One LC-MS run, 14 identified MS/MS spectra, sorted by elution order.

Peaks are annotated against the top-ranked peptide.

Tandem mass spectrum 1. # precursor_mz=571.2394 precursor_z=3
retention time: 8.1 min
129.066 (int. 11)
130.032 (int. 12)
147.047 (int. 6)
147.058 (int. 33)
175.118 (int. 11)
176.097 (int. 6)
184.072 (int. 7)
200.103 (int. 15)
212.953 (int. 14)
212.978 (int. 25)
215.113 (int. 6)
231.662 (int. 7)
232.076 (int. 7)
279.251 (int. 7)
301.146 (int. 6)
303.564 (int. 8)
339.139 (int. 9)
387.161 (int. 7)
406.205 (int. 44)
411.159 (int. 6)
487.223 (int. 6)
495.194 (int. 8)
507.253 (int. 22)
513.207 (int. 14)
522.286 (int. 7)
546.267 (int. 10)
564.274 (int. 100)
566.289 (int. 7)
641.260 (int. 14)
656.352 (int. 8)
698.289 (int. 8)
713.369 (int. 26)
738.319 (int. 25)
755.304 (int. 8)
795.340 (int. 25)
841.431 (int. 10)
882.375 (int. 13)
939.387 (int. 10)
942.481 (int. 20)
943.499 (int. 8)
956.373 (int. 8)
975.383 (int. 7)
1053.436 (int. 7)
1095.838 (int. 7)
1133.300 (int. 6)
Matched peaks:
175.118	y1 +R
406.205	y4 +GSS
507.253	y5 +T
564.274	y6 +G
738.319	y7 +C[+71.0371]
795.340	y8 +G
882.375	y9 +S
939.387	y10 +G
1053.436	y12 +GG
129.066	b2 +AG
546.267	y6-H2O
339.139	b6-H2O
513.207	b8-H2O
641.260	b10-H2O
698.289	b11-H2O
755.304	b12-H2O
956.373	b15-H2O
232.076	GC[+71.0371] internal
Possible identities:
1) AGGGGGSSGAGGGSGC[+71.0371]GTGSSR (strong, 90%)
Modified residues: propionamide on C16
Chemical formula: C61H102N26O30S
Calculated mass: 1710.6976 Da
Explained intensity: 55%
Bonds covered: 10 of 21
Measured neutral mass: 1710.696 Da
Apparently also in the isolation window: AQTQGPQQQR/2 at m/z 571.29, with b2 200.103, y5 656.352, y6 713.369, y7 841.431, y8 942.481

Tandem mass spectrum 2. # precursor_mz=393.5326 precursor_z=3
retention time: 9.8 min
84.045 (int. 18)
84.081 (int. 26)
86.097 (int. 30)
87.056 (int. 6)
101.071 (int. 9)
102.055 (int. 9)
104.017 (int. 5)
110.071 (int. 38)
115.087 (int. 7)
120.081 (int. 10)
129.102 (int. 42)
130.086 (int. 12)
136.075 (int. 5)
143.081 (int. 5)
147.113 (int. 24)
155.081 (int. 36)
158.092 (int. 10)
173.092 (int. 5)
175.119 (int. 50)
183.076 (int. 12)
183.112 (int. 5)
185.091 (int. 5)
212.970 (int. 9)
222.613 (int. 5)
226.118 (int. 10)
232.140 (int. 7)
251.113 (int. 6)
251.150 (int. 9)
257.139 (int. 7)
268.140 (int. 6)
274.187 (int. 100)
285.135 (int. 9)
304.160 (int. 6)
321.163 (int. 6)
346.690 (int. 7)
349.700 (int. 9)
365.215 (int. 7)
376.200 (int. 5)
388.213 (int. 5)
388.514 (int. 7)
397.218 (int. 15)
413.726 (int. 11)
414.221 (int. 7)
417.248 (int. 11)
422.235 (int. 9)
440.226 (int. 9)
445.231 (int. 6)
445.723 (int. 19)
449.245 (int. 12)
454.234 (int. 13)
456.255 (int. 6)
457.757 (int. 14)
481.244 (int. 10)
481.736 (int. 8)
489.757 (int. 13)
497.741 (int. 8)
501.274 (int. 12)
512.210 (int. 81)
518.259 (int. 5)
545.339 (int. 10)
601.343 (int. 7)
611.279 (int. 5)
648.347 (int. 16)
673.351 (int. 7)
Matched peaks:
175.119	y1 +R
304.160	y2 +E
417.248	y3 +L
545.339	y4 +K
346.690	y5²⁺ +M[+15.9949]
397.218	y6²⁺ +T
454.234	y7²⁺ +N
489.757	y8²⁺ +A
158.092	y1-NH3
365.215	y6-CH4SO²⁺
388.213	y6-H2O²⁺
422.235	y7-CH4SO²⁺
445.231	y7-H2O²⁺
445.723	y7-NH3²⁺
457.757	y8-CH4SO²⁺
481.244	y8-NH3²⁺
183.076	b2-H2O
102.055	a1
173.092	a2
518.259	M[+15.9949]KLE internal
84.045	immonium E-H2O
84.081	immonium K-NH3
86.097	immonium L/I
87.056	immonium N
Possible identities:
1) EAANTM[+15.9949]KLER (very strong, 99%)
Modified residues: oxidation on M6
Chemical formula: C47H83N15O18S
Calculated mass: 1177.5761 Da
Explained intensity: 35%
Bonds covered: 8 of 9
Measured neutral mass: 1177.576 Da

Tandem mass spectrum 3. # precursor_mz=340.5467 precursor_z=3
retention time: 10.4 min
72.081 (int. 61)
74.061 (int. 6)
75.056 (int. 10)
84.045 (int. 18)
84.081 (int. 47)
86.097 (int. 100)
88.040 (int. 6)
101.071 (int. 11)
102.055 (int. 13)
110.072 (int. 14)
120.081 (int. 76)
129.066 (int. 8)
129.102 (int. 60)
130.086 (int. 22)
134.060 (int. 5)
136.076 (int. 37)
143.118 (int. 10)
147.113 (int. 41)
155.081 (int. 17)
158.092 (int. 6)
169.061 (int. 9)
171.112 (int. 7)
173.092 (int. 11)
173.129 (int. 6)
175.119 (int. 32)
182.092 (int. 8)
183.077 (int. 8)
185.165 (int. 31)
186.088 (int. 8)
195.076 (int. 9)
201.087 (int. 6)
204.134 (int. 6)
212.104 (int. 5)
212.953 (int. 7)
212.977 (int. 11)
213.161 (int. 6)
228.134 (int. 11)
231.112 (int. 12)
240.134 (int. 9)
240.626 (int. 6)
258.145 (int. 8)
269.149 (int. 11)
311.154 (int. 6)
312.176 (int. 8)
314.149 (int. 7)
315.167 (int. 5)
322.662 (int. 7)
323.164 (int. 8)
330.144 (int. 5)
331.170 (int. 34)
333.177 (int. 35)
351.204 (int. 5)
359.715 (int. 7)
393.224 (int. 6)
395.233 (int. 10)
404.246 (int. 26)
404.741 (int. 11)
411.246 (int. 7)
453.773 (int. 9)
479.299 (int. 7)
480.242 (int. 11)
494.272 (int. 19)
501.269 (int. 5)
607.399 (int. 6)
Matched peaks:
147.113	y1 +K
74.061	y1²⁺
204.134	y2 +G
351.204	y3 +F
479.299	y4 +K
607.399	y5 +K
404.246	y7²⁺ +AE
453.773	y8²⁺ +V
213.161	b2 +LV
129.102	y1-H2O
130.086	y1-NH3
359.715	y6-H2O²⁺
395.233	b4-H2O
185.165	a2
143.118	VA-CO internal
171.112	VA internal
173.092	AE-CO internal
183.077	AE-H2O internal
201.087	AE internal
240.134	EK-H2O internal
258.145	EK internal
72.081	immonium V
84.045	immonium E-H2O
84.081	immonium K-NH3
86.097	immonium L/I
102.055	immonium E
120.081	immonium F
Possible identities:
1) LVAEKKFGK (very strong, 99%)
Modified residues: none
Chemical formula: C48H82N12O12
Calculated mass: 1018.6175 Da
Explained intensity: 59%
Bonds covered: 7 of 8
Measured neutral mass: 1018.618 Da

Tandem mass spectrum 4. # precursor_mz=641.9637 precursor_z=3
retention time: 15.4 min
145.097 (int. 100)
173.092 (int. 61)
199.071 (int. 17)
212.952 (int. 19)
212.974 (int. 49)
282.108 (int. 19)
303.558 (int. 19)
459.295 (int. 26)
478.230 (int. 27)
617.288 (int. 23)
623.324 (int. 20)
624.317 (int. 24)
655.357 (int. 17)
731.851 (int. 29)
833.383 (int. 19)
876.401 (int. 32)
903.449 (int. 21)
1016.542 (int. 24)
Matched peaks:
459.295	y4
903.449	y8
1016.542	y9 +L
731.851	y13²⁺
876.401	y16²⁺ +SSD
173.092	b2 +TA
145.097	a2
Possible identities:
1) TASSDTSEELNSQDSPKK (strong, 90%)
Modified residues: none
Chemical formula: C76H126N22O36
Calculated mass: 1922.8705 Da
Explained intensity: 54%
Bonds covered: 5 of 17
Measured neutral mass: 1922.869 Da

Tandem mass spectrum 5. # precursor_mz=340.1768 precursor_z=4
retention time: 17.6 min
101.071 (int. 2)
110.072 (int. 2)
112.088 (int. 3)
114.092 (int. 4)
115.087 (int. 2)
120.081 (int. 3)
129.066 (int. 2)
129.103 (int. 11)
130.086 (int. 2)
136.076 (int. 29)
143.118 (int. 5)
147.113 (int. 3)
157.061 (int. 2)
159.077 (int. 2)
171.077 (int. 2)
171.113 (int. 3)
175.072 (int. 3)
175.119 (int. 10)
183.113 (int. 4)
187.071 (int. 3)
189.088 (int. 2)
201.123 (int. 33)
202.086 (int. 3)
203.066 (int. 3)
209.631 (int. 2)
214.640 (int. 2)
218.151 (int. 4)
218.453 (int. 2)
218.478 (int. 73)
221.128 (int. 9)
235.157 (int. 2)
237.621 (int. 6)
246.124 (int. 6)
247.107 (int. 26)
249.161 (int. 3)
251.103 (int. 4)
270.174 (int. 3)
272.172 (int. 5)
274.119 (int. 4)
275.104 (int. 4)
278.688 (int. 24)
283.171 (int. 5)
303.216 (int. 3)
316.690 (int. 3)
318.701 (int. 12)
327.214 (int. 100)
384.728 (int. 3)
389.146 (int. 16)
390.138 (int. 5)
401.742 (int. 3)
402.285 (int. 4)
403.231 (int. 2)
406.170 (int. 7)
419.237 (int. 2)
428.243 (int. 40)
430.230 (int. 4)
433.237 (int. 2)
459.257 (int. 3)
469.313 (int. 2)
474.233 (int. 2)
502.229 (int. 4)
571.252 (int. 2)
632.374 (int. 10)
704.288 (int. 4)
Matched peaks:
175.119	y1 +R
272.172	y2 +P
214.640	y3²⁺ +R
278.688	y4²⁺ +K
327.214	y5²⁺ +P
218.478	y5³⁺
384.728	y6²⁺ +D
428.243	y7²⁺ +S
275.104	b2 +[-17.0265]-QY
270.174	y4-NH3²⁺
318.701	y5-NH3²⁺
419.237	y7-H2O²⁺
247.107	a2
175.072	SD-CO internal
183.113	IS-H2O internal
201.123	IS internal
203.066	SD internal
101.071	immonium Q
112.088	immonium R-NH3
136.076	immonium Y
Possible identities:
1) [-17.0265]-QYDISDPKRPR (very strong, 99%)
Modified residues: cyclisation to pyroglutamate on the N-terminus
Chemical formula: C59H92N18O19
Calculated mass: 1356.6786 Da
Explained intensity: 68%
Bonds covered: 8 of 10
Measured neutral mass: 1356.678 Da

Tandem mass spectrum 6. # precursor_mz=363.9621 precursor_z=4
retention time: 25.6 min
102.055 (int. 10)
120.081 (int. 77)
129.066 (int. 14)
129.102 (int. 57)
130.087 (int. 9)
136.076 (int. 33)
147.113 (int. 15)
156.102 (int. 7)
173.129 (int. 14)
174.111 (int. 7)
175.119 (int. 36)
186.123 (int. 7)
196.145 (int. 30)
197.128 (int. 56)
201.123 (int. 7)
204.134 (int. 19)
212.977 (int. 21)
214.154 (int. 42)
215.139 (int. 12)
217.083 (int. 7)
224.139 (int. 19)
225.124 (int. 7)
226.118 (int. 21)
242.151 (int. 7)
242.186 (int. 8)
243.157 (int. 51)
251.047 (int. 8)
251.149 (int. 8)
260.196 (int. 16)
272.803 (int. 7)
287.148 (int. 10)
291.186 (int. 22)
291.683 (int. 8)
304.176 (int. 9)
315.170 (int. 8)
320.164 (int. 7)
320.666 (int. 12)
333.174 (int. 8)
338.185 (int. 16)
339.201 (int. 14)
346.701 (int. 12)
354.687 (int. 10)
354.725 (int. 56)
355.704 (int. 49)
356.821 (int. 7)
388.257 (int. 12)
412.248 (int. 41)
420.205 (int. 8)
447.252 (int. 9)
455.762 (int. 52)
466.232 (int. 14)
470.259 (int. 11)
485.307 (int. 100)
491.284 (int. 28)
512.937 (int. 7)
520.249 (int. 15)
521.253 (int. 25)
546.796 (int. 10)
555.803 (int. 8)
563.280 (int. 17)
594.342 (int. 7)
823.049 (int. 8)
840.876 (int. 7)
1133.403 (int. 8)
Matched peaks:
175.119	y1 +R
291.186	y4²⁺ +HLR
355.704	y5²⁺ +E
412.248	y6²⁺ +I
455.762	y7²⁺ +S
304.176	y7³⁺
491.284	y8²⁺ +A
555.803	y9²⁺ +E
346.701	y5-H2O²⁺
447.252	y7-NH3²⁺
546.796	y9-H2O²⁺
102.055	immonium E
Possible identities:
1) TKLEASIEHLRR (very strong, 99%)
Modified residues: none
Chemical formula: C62H109N21O19
Calculated mass: 1451.8209 Da
Explained intensity: 22%
Bonds covered: 7 of 11
Measured neutral mass: 1451.819 Da

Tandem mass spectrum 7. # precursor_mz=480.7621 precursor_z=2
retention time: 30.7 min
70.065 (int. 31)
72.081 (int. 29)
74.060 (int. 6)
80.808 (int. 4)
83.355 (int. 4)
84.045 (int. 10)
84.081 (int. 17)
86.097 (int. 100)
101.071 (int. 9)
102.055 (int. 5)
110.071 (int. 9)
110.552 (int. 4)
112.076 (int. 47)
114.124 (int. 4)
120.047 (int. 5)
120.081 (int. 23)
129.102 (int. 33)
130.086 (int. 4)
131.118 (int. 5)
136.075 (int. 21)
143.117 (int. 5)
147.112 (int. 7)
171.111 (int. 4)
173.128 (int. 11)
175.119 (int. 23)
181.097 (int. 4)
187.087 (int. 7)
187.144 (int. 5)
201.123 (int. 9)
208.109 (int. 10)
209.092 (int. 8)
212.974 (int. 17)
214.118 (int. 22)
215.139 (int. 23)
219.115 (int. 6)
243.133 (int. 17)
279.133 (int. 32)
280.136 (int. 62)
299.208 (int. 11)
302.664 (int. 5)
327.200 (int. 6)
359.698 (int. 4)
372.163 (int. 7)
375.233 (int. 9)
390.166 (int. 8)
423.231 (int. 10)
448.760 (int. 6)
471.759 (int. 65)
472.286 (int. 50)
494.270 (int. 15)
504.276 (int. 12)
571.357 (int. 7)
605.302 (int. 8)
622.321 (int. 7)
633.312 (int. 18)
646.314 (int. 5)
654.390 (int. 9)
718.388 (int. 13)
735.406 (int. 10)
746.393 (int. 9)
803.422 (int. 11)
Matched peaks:
175.119	y1 +R
375.233	y3 +IS
472.286	y4 +P
571.357	y5 +V
718.388	y6 +M[+15.9949]
359.698	y6²⁺
243.133	b2 +LE
390.166	b3 +M[+15.9949]
654.390	y6-CH4SO
215.139	a2
448.760	precursor-CH4SO²⁺
471.759	precursor-H2O²⁺
173.128	IS-CO internal
201.123	IS internal
70.065	immonium P
72.081	immonium V
84.045	immonium E-H2O
86.097	immonium L/I
102.055	immonium E
Possible identities:
1) LEM[+15.9949]VPISR (very strong, 98%)
Modified residues: oxidation on M3
Chemical formula: C41H73N11O13S
Calculated mass: 959.5110 Da
Explained intensity: 45%
Bonds covered: 5 of 7
Measured neutral mass: 959.510 Da

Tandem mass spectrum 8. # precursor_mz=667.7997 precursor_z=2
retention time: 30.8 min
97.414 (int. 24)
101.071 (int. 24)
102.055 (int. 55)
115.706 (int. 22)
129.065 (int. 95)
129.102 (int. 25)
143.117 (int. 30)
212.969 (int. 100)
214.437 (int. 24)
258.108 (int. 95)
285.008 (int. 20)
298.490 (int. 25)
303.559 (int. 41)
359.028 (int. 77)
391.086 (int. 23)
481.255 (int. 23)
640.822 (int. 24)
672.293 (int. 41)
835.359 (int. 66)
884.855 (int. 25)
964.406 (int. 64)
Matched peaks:
672.293	y6
835.359	y7 +Y
964.406	y8 +E
129.065	b2 +GA
258.108	b3 +E
129.102	y1-H2O
101.071	a2
102.055	immonium E
Possible identities:
1) GAEIEYGM[+15.9949]AYSK (strong, 90%)
Modified residues: oxidation on M8
Chemical formula: C58H87N13O21S
Calculated mass: 1333.5860 Da
Explained intensity: 50%
Bonds covered: 5 of 11
Measured neutral mass: 1333.585 Da

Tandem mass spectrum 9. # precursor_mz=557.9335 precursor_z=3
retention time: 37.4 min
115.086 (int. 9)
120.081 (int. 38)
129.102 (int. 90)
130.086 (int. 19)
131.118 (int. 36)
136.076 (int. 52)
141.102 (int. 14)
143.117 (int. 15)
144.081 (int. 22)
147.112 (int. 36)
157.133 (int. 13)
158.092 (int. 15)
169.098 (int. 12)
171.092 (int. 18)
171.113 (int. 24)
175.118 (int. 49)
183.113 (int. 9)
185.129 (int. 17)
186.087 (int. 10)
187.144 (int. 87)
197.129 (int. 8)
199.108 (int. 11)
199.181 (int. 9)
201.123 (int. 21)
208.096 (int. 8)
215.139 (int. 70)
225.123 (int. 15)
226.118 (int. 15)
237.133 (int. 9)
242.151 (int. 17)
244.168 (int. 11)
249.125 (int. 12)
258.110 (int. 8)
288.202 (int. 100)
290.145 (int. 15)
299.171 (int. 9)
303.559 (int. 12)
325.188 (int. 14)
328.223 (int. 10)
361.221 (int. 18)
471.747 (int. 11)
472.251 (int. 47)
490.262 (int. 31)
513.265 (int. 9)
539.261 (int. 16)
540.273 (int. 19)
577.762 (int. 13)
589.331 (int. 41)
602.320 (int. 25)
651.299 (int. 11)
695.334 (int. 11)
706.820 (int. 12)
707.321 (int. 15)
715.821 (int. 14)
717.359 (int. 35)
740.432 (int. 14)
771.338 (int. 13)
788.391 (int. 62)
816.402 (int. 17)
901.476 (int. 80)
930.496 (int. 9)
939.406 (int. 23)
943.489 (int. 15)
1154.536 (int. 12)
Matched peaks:
175.118	y1 +R
288.202	y2 +I
695.334	y5 +EYD
939.406	y7 +DE
1154.536	y9 +SK
577.762	y9²⁺
651.299	y10²⁺ +F
715.821	y11²⁺ +E
242.151	b2 +LQ
158.092	y1-NH3
706.820	y11-H2O²⁺
707.321	y11-NH3²⁺
771.338	y12-NH3²⁺
225.123	b2-NH3
120.081	immonium F
136.076	immonium Y
Possible identities:
1) LQEFSKDEEYDIR (very strong, 99%)
Modified residues: none
Chemical formula: C73H110N18O27
Calculated mass: 1670.7788 Da
Explained intensity: 27%
Bonds covered: 7 of 12
Measured neutral mass: 1670.779 Da
Apparently also in the isolation window: TLLADQGEIR/2 at m/z 558.31, with b2 215.139, b3 328.223, y5 602.320, y7 788.391, y8 901.476

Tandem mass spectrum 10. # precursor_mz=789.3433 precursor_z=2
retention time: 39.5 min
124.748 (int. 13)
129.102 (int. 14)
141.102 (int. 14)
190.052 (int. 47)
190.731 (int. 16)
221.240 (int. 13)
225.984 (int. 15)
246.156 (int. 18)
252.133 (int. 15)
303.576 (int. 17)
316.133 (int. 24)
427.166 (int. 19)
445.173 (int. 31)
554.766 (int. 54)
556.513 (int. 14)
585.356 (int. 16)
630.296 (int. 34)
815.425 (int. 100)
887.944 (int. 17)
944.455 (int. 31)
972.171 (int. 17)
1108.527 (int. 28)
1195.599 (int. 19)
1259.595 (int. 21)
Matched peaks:
246.156	y2 +AR
815.425	y7
944.455	y8 +E
1259.595	y11 +PAM[+15.9949]
630.296	y11²⁺
190.052	b1 +[+42.0106]-M[+15.9949]
1195.599	y11-CH4SO
316.133	PAM[+15.9949] internal
445.173	EPAM[+15.9949] internal
Possible identities:
1) [+42.0106]-M[+15.9949]EPAM[+15.9949]EPETLEAR (strong, 90%)
Modified residues: acetylation on the N-terminus, oxidation on M1 and oxidation on M5
Chemical formula: C64H104N16O26S2
Calculated mass: 1576.6749 Da
Explained intensity: 54%
Bonds covered: 5 of 12
Measured neutral mass: 1576.672 Da

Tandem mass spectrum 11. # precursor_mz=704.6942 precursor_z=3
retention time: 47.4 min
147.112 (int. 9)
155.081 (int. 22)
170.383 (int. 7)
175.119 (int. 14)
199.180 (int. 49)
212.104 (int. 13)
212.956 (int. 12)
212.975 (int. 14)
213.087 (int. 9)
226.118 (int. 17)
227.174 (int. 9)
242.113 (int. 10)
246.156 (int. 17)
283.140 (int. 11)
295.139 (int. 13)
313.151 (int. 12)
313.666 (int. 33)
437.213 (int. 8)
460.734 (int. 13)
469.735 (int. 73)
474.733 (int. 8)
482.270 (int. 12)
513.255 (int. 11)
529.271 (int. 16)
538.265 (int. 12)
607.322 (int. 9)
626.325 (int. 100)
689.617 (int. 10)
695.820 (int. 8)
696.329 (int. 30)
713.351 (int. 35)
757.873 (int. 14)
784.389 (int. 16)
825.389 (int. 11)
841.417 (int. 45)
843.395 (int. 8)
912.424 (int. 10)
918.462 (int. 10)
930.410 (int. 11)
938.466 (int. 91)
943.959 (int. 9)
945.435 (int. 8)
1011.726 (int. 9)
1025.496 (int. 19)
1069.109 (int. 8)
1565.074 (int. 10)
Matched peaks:
175.119	y1 +R
246.156	y2 +A
529.271	y5 +GPE
626.325	y6 +P
313.666	y6²⁺
713.351	y7 +S
784.389	y8 +A
841.417	y9 +G
938.466	y10 +P
469.735	y10²⁺
1025.496	y11 +S
513.255	y11²⁺
227.174	b2 +LI
696.329	y7-NH3
460.734	y10-H2O²⁺
199.180	a2
155.081	PG internal
212.104	PN internal
226.118	PGA internal
242.113	SPG internal
283.140	PNA internal
313.151	SPGA internal
Possible identities:
1) LIPNATATGTFSPGASPGPEAR (strong, 90%)
Modified residues: none
Chemical formula: C92H146N26O31
Calculated mass: 2111.0647 Da
Explained intensity: 73%
Bonds covered: 10 of 21
Measured neutral mass: 2111.061 Da

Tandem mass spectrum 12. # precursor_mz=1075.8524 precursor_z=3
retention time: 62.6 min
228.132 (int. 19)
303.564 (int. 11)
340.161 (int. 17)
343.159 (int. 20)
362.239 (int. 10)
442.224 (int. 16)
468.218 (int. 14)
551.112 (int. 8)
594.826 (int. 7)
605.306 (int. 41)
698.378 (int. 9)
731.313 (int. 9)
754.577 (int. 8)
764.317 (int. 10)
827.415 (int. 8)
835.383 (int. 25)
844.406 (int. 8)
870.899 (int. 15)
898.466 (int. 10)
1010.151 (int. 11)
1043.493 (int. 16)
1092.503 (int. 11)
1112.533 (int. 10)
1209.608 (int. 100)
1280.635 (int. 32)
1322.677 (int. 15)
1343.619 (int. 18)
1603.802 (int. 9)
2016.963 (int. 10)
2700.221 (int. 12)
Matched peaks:
698.378	y6
827.415	y7 +E
898.466	y8 +A
1112.533	y10 +DV
1209.608	y11 +P
605.306	y11²⁺
1322.677	y12 +L
228.132	b2 +NL
343.159	b3 +D
442.224	b4 +V
1043.493	b9
835.383	b15²⁺
870.899	b16²⁺ +A
2016.963	b18 +YL
Possible identities:
1) NLDVVFM[+15.9949]AHPSQENAAYLPDVAEHDVTVK (strong, 90%)
Modified residues: oxidation on M7
Chemical formula: C142H217N37O47S
Calculated mass: 3224.5448 Da
Explained intensity: 62%
Bonds covered: 12 of 28
Measured neutral mass: 3224.535 Da

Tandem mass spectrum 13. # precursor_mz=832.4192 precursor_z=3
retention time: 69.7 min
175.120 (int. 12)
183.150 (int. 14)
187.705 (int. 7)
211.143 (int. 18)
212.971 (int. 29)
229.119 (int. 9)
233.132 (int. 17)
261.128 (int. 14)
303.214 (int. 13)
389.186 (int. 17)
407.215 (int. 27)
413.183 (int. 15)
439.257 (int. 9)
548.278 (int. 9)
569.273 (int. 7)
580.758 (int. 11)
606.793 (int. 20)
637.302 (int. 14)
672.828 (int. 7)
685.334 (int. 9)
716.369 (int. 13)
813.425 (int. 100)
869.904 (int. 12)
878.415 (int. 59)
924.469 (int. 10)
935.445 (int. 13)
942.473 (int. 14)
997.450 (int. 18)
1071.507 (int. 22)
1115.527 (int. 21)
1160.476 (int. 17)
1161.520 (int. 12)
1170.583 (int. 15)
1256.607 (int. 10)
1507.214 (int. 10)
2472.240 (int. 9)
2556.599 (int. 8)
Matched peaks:
548.278	y4
716.369	y6 +PA
813.425	y7 +P
407.215	y7²⁺
942.473	y8 +E
1071.507	y9 +E
1170.583	y10 +V
261.128	b2 +M[+15.9949]I
389.186	b3 +Q
1115.527	b8
606.793	b9²⁺ +P
924.469	y8-H2O
233.132	a2
183.150	PL-CO internal
211.143	PL internal
229.119	VE internal
413.183	PWE internal
439.257	EPLV internal
Possible identities:
1) M[+15.9949]IQWKPWEPLVEEPPASQWK (very strong, 99%)
Modified residues: oxidation on M1
Chemical formula: C118H171N27O31S
Calculated mass: 2494.2355 Da
Explained intensity: 57%
Bonds covered: 10 of 19
Measured neutral mass: 2494.236 Da

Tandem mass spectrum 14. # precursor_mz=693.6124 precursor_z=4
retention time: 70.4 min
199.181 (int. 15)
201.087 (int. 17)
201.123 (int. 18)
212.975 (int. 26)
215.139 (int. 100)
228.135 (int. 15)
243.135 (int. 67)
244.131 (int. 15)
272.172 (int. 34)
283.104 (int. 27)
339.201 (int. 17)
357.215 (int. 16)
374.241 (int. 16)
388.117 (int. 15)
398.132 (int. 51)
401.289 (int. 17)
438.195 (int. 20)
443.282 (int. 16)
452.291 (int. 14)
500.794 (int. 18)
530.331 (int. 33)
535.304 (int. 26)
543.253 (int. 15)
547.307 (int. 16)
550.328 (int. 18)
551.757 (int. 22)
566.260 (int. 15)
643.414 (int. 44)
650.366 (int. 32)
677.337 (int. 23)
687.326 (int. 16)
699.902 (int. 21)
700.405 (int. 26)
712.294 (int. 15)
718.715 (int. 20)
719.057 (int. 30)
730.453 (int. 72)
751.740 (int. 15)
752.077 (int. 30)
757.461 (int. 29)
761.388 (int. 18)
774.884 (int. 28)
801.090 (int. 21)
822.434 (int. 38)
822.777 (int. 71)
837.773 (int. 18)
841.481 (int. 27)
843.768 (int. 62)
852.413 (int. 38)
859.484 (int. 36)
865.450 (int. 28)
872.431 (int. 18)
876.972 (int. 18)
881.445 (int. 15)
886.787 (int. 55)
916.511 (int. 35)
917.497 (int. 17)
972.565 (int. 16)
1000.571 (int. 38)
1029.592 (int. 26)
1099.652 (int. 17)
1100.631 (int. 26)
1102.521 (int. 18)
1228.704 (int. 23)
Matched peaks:
401.289	y3 +LLR
530.331	y4 +E
643.414	y5 +I
757.461	y6 +N
443.282	y7²⁺ +K
1000.571	y8 +D
500.794	y8²⁺
1099.652	y9 +V
550.328	y9²⁺
1228.704	y10 +E
650.366	y11²⁺ +A
699.902	y12²⁺ +V
718.715	y18³⁺
751.740	y19³⁺ +V
843.768	y21³⁺ +EM[+15.9949]
886.787	y22³⁺ +E
243.135	b2 +LE
687.326	b11²⁺
876.972	y15-H2O²⁺
215.139	a2
700.405	y12²⁺+i
752.077	y19³⁺+i
Possible identities:
1) LEEM[+15.9949]VNRLDQEVAEVDKNIELLR (very strong, 99%)
Modified residues: oxidation on M4
Chemical formula: C117H199N33O42S
Calculated mass: 2770.4171 Da
Explained intensity: 41%
Bonds covered: 14 of 22
Measured neutral mass: 2770.420 Da
Apparently also in the isolation window: TALALAIAQELGSK/2 at m/z 693.40, with b4 357.215, y9 916.511, y10 1029.592, y11 1100.631

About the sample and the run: This sample is of Bos taurus origin. The sample: strain: German Holstein; material: kidney cortex and medulla; medium: total mixed ration, 15% crude protein. The enzyme used for digestion was trypsin. The data come from Q Exactive HF.